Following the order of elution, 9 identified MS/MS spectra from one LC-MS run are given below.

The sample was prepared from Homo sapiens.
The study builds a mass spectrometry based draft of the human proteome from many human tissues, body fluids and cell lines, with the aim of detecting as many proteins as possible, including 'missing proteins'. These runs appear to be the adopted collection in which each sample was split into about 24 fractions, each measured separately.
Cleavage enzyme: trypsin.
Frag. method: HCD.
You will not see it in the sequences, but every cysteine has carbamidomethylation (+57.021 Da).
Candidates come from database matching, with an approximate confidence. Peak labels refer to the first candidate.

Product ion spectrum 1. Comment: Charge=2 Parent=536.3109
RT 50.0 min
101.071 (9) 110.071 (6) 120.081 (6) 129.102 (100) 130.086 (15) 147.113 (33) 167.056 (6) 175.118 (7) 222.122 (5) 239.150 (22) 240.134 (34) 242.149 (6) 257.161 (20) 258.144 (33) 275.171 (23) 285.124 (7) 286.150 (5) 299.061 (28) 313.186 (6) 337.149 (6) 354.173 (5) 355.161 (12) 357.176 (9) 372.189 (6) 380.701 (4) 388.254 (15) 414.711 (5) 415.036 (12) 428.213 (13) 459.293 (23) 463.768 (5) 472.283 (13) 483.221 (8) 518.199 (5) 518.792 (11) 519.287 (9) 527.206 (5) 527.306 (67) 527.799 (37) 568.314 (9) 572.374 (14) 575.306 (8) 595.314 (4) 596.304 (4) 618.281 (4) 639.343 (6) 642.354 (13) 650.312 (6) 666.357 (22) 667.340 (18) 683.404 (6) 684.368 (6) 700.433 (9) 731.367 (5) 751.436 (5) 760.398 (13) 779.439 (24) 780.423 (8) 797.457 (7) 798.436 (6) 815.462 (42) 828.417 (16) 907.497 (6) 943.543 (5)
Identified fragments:
- a1, 101.071
- y1-H2O, 129.102
- y1-NH3, 130.086
- y1, 147.113
- b2-H2O, 239.150
- b2-NH3, 240.134
- internal QL, 242.149
- b2, 257.161
- y2-NH3, 258.144
- y2, 275.171
- internal QLA, 313.186
- b3-H2O, 354.173
- b3-NH3, 355.161
- internal DQL, 357.176
- b3, 372.189
- y3, 388.254
- internal DQLA, 428.213
- y4, 459.293
- y8-NH3(2+), 463.768
- y8(2+), 472.283
- b4-NH3, 483.221
- p-H2O(2+), 527.306
- p-NH3(2+), 527.799
- y5, 572.374
- b5-H2O, 595.314
- b5-NH3, 596.304
- b6-H2O, 666.357
- b6-NH3, 667.340
- y6-NH3, 683.404
- b6, 684.368
- y6, 700.433
- b7-H2O, 779.439
- b7-NH3, 780.423
- b7, 797.457
- y7-NH3, 798.436
- y7, 815.462
- b8-H2O, 907.497
- y8, 943.543
Likeliest peptide: QKDQLAIQK (99%)
Mods: none
Precursor mass error: -1.1 ppm

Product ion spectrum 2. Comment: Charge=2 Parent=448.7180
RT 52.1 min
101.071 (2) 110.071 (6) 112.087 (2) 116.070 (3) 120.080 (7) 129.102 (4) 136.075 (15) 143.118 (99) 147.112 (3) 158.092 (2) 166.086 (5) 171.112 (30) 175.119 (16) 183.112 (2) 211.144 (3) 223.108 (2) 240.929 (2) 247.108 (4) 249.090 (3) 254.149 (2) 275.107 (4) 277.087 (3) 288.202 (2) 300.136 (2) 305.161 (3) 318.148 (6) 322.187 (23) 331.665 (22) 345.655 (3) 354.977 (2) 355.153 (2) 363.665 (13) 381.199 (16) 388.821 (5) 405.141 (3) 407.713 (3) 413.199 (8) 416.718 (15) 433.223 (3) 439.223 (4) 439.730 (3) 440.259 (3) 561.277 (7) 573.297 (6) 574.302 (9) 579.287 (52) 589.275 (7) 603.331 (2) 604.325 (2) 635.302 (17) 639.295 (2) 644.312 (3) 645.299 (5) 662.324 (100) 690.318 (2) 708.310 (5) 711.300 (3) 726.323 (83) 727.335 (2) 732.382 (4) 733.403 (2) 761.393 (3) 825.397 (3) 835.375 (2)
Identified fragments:
- imm. Q, 101.071
- imm. R-NH3, 112.087
- imm. F, 120.080
- a2, 143.118
- y1-NH3, 158.092
- b2, 171.112
- y1, 175.119
- internal VM(ox), 247.108
- internal M(ox)E-CO, 249.090
- b3-CH4SO, 254.149
- internal M(ox)E, 277.087
- b3-H2O, 300.136
- y2-NH3, 305.161
- b3, 318.148
- y2, 322.187
- y5-CH4SO(2+), 331.665
- y5-NH3(2+), 355.153
- y5(2+), 363.665
- y6-CH4SO(2+), 381.199
- internal M(ox)EQ, 405.141
- y6(2+), 413.199
- p-CH4SO(2+), 416.718
- y3-NH3, 433.223
- y4-H2O, 561.277
- y4, 579.287
- y5-CH4SO, 662.324
- y5-H2O, 708.310
- y5, 726.323
- y6-CH4SO, 761.393
- y6, 825.397
Likeliest peptide: AVM(ox)EQFR (99%)
Mods: oxidation on M3
Precursor mass error: -0.8 ppm

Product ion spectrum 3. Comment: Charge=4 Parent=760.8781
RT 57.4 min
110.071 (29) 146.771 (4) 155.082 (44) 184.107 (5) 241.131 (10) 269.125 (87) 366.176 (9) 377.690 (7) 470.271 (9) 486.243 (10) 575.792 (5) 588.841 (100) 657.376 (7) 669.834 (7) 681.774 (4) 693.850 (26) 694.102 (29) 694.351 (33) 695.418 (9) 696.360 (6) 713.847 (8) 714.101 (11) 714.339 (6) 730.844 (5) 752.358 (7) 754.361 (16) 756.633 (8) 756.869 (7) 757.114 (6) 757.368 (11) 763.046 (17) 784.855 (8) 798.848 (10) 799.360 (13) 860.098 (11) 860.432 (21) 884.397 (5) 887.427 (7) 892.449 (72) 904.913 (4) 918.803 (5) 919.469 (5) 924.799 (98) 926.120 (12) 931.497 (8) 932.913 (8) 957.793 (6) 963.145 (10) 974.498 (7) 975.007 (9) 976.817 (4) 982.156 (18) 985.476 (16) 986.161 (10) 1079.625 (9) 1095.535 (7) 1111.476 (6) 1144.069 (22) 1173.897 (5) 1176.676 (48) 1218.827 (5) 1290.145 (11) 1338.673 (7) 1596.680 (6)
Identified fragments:
- imm. H, 110.071
- b2, 155.082
- a3, 241.131
- b3, 269.125
- b4, 366.176
- b8(2+), 377.690
- y4, 470.271
- internal PPPGH, 486.243
- y11(2+), 588.841
- y12(2+), 657.376
- y28(4+), 693.850
- y28(4+) isotope, 694.102
- y28(4+) 2nd isotope, 694.351
- y6, 695.418
- b8, 754.361
- p-NH3(4+), 756.633
- y23(3+), 763.046
- y26(3+), 860.098
- y26(3+) isotope, 860.432
- y27(3+), 892.449
- y28(3+), 924.799
- b20(2+), 932.913
- y19(2+), 974.498
- y19(2+) isotope, 975.007
- y10, 1079.625
- y22(2+), 1095.535
- y23(2+), 1144.069
- y11, 1176.676
Likeliest peptide: PGNPPPGHPGGQSSSGTSQHPPSLSPKPPTR (90%)
Mods: none
Precursor mass error: -2.6 ppm

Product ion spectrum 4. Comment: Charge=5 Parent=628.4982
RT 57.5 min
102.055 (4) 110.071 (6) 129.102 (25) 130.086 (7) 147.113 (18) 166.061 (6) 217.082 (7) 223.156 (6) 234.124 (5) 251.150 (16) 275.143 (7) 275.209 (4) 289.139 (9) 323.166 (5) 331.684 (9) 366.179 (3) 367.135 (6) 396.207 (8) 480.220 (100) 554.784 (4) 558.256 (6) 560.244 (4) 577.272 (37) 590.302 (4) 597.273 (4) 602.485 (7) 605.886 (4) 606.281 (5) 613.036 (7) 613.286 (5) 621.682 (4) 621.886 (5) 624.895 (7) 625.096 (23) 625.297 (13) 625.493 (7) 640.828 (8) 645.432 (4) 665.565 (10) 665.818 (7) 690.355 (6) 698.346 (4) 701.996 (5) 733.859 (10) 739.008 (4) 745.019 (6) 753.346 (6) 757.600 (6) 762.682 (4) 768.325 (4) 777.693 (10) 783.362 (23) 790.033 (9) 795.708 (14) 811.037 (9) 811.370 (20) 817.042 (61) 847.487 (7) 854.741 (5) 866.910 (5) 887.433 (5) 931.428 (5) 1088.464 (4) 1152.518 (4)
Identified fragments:
- imm. E, 102.055
- imm. H, 110.071
- y1-H2O, 129.102
- y1-NH3, 130.086
- y1, 147.113
- internal TD, 217.082
- a2, 223.156
- b2, 251.150
- y2, 275.209
- b5(2+), 289.139
- b3, 366.179
- internal HDN, 367.135
- b7(2+), 396.207
- b4, 480.220
- y9(2+), 554.784
- b14(3+), 558.256
- b5-NH3, 560.244
- b5, 577.272
- y10(2+), 590.302
- y26(5+), 605.886
- p-H2O(5+), 624.895
- p-NH3(5+), 625.096
- p-NH3(5+) isotope, 625.297
- p-NH3(5+) 2nd isotope, 625.493
- y11(2+), 640.828
- y5, 645.432
- b6, 690.355
- y12(2+), 698.346
- y18(3+), 701.996
- y13(2+), 733.859
- y19(3+), 745.019
- y20(3+), 783.362
- y21(3+), 817.042
- y7, 847.487
- y22(3+), 854.741
- y15(2+), 866.910
- y16(2+), 931.428
Likeliest peptide: LHDNPLTDENKEHEADTANM(ox)SDKELKK (99%)
Mods: oxidation on M20
Precursor mass error: -0.8 ppm

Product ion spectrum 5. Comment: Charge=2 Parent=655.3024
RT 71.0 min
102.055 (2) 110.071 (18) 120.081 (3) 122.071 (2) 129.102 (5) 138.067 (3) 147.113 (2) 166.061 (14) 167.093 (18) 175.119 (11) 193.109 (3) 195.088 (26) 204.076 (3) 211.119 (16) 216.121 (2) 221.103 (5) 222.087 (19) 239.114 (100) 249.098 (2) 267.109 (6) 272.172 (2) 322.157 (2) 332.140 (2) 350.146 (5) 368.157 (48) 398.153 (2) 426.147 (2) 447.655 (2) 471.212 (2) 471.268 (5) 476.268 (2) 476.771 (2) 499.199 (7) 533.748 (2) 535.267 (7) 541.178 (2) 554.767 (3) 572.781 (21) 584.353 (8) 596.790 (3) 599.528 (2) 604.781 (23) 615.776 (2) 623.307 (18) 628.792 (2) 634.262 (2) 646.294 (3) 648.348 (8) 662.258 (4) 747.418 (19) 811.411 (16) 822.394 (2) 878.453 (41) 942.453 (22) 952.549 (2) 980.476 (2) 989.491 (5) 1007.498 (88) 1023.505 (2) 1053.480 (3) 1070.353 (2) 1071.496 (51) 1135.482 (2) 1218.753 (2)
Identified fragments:
- imm. E, 102.055
- imm. H, 110.071
- y1, 175.119
- a2, 211.119
- b2-H2O, 221.103
- b2, 239.114
- internal HE-H2O, 249.098
- internal HE, 267.109
- y2, 322.157
- b3-H2O, 350.146
- b3, 368.157
- y4-CH4SO, 471.268
- b4, 499.199
- y4, 535.267
- y9-CH4SO(2+), 572.781
- y5-CH4SO, 584.353
- y9(2+), 604.781
- p-CH4SO(2+), 623.307
- a5, 634.262
- p-H2O(2+), 646.294
- y5, 648.348
- b5, 662.258
- y6-CH4SO, 747.418
- y6, 811.411
- y7-CH4SO, 878.453
- y7, 942.453
- y8-CH4SO, 1007.498
- y8-H2O, 1053.480
- y8, 1071.496
- b9, 1135.482
Likeliest peptide: THEMYLNVM(ox)R (99%)
Mods: oxidation on M9
Precursor mass error: -4.0 ppm

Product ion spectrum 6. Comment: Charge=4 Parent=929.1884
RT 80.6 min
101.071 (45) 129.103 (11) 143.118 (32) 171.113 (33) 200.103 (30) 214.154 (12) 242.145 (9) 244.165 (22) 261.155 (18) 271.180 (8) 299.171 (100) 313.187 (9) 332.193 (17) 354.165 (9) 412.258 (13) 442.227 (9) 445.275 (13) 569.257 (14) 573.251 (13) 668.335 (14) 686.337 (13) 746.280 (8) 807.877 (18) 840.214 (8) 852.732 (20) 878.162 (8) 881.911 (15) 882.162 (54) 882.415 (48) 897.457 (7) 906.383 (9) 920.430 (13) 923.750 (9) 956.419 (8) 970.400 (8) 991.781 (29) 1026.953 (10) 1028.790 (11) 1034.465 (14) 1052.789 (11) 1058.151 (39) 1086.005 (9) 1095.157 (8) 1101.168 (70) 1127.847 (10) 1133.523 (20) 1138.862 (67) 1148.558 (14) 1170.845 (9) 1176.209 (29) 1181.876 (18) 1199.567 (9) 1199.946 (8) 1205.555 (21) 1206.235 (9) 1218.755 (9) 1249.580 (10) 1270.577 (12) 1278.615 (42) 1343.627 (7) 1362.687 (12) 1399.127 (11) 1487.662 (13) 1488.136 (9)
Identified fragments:
- imm. Q, 101.071
- y1-H2O, 129.103
- a2, 143.118
- b2, 171.113
- internal AQ, 200.103
- y2, 261.155
- a3, 271.180
- b3, 299.171
- internal AQL, 313.187
- y3, 332.193
- b4, 412.258
- internal AQLE, 442.227
- y4, 445.275
- y14(2+), 807.877
- y22(3+), 852.732
- b8-H2O, 882.415
- b16-H2O(2+), 920.430
- y25(3+), 991.781
- y26(3+), 1034.465
- y27(3+), 1058.151
- y19(2+), 1086.005
- y28(3+), 1101.168
- b29(3+), 1127.847
- y29(3+), 1138.862
- y11, 1249.580
- y22(2+), 1278.615
- y12, 1362.687
Likeliest peptide: VAQLEAQCQEPCKDTVQIHDITGKDCQDIANK at M+1 (85%)
Mods: only the fixed ones

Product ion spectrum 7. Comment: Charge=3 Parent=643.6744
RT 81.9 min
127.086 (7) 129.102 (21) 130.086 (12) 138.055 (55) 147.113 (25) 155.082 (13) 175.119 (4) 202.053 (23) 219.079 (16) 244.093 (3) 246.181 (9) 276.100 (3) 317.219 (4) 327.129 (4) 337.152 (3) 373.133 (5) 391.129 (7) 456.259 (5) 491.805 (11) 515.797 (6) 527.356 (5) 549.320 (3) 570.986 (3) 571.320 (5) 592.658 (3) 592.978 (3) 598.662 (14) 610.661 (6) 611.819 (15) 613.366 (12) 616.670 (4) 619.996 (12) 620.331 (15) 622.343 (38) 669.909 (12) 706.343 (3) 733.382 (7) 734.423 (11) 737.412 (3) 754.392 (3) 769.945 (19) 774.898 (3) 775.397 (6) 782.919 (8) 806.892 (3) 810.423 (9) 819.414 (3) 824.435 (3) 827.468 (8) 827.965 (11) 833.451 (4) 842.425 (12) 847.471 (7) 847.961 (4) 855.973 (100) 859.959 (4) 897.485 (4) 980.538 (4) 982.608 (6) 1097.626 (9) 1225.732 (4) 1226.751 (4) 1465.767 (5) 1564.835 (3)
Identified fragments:
- y1-H2O, 129.102
- y1-NH3, 130.086
- y1, 147.113
- b2-CH4SO, 155.082
- b2, 219.079
- internal GDA, 244.093
- y2, 246.181
- b3, 276.100
- y3, 317.219
- b4-CH4SO, 327.129
- internal GDAE, 373.133
- b4, 391.129
- internal GERL, 456.259
- y9(2+), 491.805
- y5, 527.356
- y10(2+), 549.320
- y16(3+), 570.986
- y16(3+) isotope, 571.320
- y11(2+), 613.366
- y17(3+), 619.996
- y17(3+) isotope, 620.331
- p-CH4SO(3+), 622.343
- y12(2+), 669.909
- y13(2+), 734.423
- y14(2+), 769.945
- b15(2+), 806.892
- y15(2+), 827.468
- y15(2+) isotope, 827.965
- b16(2+), 842.425
- y16-NH3(2+), 847.471
- y16(2+), 855.973
- y9, 982.608
- y10, 1097.626
- y11, 1225.732
Likeliest peptide: AM(ox)GDAEIKDGERLPLAVK (99%)
Mods: oxidation on M2
Precursor mass error: -1.2 ppm

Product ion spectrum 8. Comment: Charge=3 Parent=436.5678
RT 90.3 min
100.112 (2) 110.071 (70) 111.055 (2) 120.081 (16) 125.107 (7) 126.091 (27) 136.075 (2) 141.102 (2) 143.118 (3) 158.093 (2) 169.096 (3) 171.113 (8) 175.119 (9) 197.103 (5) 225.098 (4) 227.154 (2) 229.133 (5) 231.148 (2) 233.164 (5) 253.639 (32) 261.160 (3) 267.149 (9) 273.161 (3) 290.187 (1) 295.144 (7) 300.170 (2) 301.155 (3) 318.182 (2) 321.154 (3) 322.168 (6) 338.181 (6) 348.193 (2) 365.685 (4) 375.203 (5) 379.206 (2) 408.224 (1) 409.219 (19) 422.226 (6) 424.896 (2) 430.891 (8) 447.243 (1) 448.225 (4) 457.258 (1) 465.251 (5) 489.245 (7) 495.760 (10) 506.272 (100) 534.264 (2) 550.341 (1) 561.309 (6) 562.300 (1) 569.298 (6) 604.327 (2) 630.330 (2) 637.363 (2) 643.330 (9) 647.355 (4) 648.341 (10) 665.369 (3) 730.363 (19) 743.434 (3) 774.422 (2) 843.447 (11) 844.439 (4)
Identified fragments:
- imm. H, 110.071
- imm. F, 120.081
- imm. Y, 136.075
- internal PA-CO, 141.102
- a1, 143.118
- y1-NH3, 158.093
- internal PA, 169.096
- b1, 171.113
- y1, 175.119
- internal SH-CO, 197.103
- internal SH, 225.098
- internal FL-CO, 233.164
- y4(2+), 253.639
- internal FL, 261.160
- internal FF-CO, 267.149
- a2, 290.187
- internal FF, 295.144
- b2-H2O, 300.170
- b2-NH3, 301.155
- b2, 318.182
- y2-NH3, 321.154
- y5(2+), 322.168
- y2, 338.181
- internal FLS, 348.193
- y6(2+), 365.685
- y3, 409.219
- y7(2+), 422.226
- p-NH3(3+), 430.891
- b3-H2O, 447.243
- b3-NH3, 448.225
- b3, 465.251
- y4-NH3, 489.245
- y8(2+), 495.760
- y4, 506.272
- b4-NH3, 561.309
- y9(2+), 569.298
- y5, 643.330
- b5-H2O, 647.355
- b5-NH3, 648.341
- b5, 665.369
- y6, 730.363
- y7, 843.447
Likeliest peptide: (ac)-KFFLSHPAYR (99%)
Mods: acetylation on the N-terminus
Precursor mass error: -0.5 ppm

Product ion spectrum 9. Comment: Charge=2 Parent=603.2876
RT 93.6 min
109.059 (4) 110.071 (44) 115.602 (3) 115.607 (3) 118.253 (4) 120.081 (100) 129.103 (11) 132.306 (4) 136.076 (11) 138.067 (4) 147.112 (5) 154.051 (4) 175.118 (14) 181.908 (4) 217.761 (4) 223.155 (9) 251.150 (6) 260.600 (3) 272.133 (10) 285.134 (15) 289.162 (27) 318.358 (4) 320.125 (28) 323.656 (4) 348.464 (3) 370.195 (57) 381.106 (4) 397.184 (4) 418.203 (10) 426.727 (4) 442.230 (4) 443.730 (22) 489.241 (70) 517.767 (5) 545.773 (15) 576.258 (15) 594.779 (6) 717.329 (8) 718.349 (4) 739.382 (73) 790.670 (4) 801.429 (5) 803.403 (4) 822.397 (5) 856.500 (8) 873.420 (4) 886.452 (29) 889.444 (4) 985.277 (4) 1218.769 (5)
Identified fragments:
- imm. H, 110.071
- imm. F, 120.081
- y1, 175.118
- internal HI-CO, 223.155
- internal HI, 251.150
- y2-NH3, 272.133
- internal FH, 285.134
- y2, 289.162
- b3, 320.125
- y6(2+), 370.195
- y3, 418.203
- y7(2+), 443.730
- y4, 489.241
- y9(2+), 545.773
- p-NH3(2+), 594.779
- b6, 717.329
- y6, 739.382
- y7, 886.452
Likeliest peptide: DGFFHIAENR (99%)
Mods: none
Precursor mass error: -1.6 ppm